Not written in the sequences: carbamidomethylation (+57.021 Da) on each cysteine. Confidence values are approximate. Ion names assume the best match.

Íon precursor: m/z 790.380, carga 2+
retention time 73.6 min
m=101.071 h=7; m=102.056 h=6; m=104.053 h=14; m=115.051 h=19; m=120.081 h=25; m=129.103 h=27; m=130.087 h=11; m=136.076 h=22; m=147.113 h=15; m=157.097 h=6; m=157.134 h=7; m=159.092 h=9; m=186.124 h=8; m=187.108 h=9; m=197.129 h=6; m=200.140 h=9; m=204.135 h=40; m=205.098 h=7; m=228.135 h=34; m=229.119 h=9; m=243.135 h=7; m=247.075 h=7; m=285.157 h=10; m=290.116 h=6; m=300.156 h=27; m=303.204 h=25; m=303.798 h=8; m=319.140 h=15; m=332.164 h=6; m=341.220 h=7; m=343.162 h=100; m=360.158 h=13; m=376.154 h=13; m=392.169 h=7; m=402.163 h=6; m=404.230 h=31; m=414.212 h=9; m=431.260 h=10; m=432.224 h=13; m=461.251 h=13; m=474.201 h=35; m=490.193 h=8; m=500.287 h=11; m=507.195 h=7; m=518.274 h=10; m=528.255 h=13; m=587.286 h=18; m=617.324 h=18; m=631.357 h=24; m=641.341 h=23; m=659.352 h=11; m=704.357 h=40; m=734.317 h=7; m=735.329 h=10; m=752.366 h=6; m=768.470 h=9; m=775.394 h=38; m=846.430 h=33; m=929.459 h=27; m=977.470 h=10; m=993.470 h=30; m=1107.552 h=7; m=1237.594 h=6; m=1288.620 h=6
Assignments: 147.113 -> y1; 204.135 -> y2; 303.204 -> y3; 431.260 -> y4; 617.324 -> y6; 704.357 -> y7; 775.394 -> y8; 846.430 -> y9; 993.470 -> y10; 1237.594 -> y12; 115.051 -> b1; 228.135 -> b2; 343.162 -> b3; 474.201 -> b4; 587.286 -> b5; 734.317 -> b6; 129.103 -> y1-H2O; 130.087 -> y1-NH3; 186.124 -> y2-H2O; 187.108 -> y2-NH3; 1288.620 -> y13-CH4SO; 200.140 -> a2; 157.097 -> int. VG; 229.119 -> int. LD; 247.075 -> int. DM; 285.157 -> int. QVG; 290.116 -> int. M(+15.99)AA; 332.164 -> int. IM(+15.99)A; 360.158 -> int. LDM; 392.169 -> int. MIM(+15.99); 402.163 -> int. SGEQ; 507.195 -> int. DMIM(+15.99); 101.071 -> immonium Q; 102.056 -> immonium E; 104.053 -> immonium M
Possible peptides:
1. (+43.01)-ALDMIM(+15.99)AASGEQVGK, probability 0.90
Mods: carbamylation on the N-terminus and oxidation on M6
Formula: C64H110N18O24S2
Theoretical neutral mass: 1578.7382 Da
Measured neutral mass: 1578.745 Da
Residues the ladder does not order: G10-E11

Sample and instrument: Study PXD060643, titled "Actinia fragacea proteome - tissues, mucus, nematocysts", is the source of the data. The specimen is from Actinia fragacea. The sample: extract: SDT buffer protein extract, trypsin digest. Protease for the digest: trypsin. Measured on Q Exactive HF (HCD).